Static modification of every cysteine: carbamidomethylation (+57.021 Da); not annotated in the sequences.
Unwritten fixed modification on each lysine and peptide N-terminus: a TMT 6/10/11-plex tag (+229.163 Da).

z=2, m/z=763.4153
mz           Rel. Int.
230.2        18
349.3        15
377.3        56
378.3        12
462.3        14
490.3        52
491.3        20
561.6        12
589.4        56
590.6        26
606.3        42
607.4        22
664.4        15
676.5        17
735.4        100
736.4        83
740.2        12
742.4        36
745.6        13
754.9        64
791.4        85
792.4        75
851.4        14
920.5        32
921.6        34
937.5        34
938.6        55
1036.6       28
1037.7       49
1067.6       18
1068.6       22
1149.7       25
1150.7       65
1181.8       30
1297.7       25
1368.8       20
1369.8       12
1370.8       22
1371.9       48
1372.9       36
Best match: FLVSDEFLGGGR, confident, 99%
Modified residues: only the fixed ones
Elemental formula: C67[13C]4H109N16[15N]O20
Calculated monoisotopic mass: 1524.8139 Da
Precursor error: +1.4 ppm
Intensity explained: 46%
Bonds covered: 7 of 11
Protein: RNA helicase (PAPYR_278, A0ABQ8UVB4)
Termini: one end was not made by the enzyme
Marked peaks:
mz,ion
606.3,y6
735.4,y7 +E
937.5,y9 +SD
1036.6,y10 +V
1149.7,y11 +L
377.3,b1 +F
490.3,b2 +L
589.4,b3 +V
676.5,b4 +S
791.4,b5 +D
920.5,b6 +E
1067.6,b7 +F
349.3,a1
462.3,a2
378.3,b1+i
491.3,b2+i
590.6,b3+i
607.4,y6+i

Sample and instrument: Derived from Paratrimastix pyriformis. Conditions of this sample: material: cells; tmt channels: differential centrifugation subcellular fractions (LOPIT). Digestion was done with trypsin. Mass spectrometer: Orbitrap Fusion. Fragmentation method: CID. Fragment m/z values are accurate only to about 0.5.